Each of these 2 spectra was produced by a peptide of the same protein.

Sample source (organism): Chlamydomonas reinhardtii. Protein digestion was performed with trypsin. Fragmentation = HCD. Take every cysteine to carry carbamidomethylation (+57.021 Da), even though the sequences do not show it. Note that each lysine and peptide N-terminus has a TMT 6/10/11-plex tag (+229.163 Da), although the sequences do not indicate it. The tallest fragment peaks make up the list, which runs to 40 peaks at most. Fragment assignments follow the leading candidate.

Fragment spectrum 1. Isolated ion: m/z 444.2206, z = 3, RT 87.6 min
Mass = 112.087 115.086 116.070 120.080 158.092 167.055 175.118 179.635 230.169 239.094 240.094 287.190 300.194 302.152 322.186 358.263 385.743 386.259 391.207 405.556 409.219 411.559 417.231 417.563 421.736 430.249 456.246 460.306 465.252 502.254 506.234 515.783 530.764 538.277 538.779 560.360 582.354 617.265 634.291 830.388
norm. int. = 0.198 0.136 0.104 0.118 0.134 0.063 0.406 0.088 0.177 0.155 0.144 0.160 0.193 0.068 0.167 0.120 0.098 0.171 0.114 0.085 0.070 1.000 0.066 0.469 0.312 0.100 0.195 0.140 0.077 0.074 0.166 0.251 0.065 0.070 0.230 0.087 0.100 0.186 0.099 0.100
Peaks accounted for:
y1 +R 175.118
y2 +F 322.186
b1 +G 287.190
b2 +V 386.259
b4²⁺ +GR 300.194
b6²⁺ +QD 421.736
y1-NH3 158.092
y3-H3PO4 391.207
y4-H3PO4 506.234
y5-H3PO4 634.291
b4-NH3 582.354
b7-H3PO4²⁺ 456.246
a2 358.263
prec-H3PO4³⁺ 411.559
immonium R-NH3 112.087
immonium F 120.080
tag ion 230.169
Top candidate: GVGRQDS(ph)FR (prob. 99%)

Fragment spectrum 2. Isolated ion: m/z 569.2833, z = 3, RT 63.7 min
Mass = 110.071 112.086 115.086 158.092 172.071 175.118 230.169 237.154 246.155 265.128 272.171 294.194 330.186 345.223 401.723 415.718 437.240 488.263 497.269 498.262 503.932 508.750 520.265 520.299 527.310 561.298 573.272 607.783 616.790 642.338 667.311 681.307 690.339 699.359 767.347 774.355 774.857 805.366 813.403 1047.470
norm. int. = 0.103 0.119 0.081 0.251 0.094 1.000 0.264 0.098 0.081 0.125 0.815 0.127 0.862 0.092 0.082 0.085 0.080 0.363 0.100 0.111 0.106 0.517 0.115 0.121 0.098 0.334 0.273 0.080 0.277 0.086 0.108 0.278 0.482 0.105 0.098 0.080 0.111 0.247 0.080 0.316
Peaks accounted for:
y1 +R 175.118
y2 +A 246.155
y3 +V 345.223
y5 +SE 561.298
y6 +E 690.339
y7 +D 805.366
y10 +GNA 1047.470
b2²⁺ +SR 237.154
b4²⁺ +AD 330.186
b6²⁺ +GN 415.718
b8²⁺ +AD 508.750
b9²⁺ +E 573.272
b10²⁺ +S 616.790
b11²⁺ +E 681.307
y1-NH3 158.092
b3-NH3 527.310
b4-NH3 642.338
b5-NH3 699.359
b6-NH3 813.403
b10-H2O²⁺ 607.783
int GN 172.071
immonium R-NH3 112.086
tag ion 230.169
Top candidate: SRADGNADESEVAR (prob. 99%)

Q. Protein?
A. Dynein regulatory complex subunit 7 (CHLRE_14g612700v5, A0A2K3CXC4).